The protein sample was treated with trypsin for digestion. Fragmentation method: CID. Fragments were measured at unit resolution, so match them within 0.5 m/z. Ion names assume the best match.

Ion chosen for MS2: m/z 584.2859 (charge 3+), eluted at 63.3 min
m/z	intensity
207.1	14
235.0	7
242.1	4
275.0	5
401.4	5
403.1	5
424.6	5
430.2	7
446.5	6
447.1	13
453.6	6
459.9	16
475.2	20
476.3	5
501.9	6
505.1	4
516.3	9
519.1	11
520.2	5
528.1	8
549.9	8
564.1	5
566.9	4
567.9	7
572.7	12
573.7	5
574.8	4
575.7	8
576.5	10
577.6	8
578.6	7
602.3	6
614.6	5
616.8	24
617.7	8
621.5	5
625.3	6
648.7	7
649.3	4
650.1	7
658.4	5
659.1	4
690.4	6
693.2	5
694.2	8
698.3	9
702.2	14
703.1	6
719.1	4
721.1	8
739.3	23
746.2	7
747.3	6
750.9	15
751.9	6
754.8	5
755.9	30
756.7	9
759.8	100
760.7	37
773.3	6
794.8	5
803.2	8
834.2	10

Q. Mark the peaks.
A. y8++ at 447.1, y9++ at 475.2, y11++ at 616.8, y12++ at 690.4, b4+ at 519.1, b11++ at 621.5, b13++ at 759.8, b14++ at 803.2, b4+ isotope at 520.2

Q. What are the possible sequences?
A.
1. NKEFPWGPDGLFESK (strong)

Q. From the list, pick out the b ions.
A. b4, b11, b13 and b14.